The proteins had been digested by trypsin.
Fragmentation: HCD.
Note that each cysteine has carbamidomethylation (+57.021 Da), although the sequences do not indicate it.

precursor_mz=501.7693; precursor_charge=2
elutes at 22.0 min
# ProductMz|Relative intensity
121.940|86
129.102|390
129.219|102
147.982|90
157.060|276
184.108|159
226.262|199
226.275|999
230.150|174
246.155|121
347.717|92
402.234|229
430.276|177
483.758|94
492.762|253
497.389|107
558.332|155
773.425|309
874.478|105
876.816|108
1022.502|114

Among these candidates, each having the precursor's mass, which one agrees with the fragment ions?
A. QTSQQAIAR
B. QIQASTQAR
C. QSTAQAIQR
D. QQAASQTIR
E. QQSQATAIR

Select A (QTSQQAIAR). b and y ions with a match: 5 for A, 2 for B, 1 for C, 1 for D and 1 for E.

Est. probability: 99%
Fragment ions: y_2 +AR at 246.155, y_4 +AI at 430.276, y_5 +Q at 558.332, y_7 +SQ at 773.425, y_8 +T at 874.478, precursor-H2O^2 at 492.762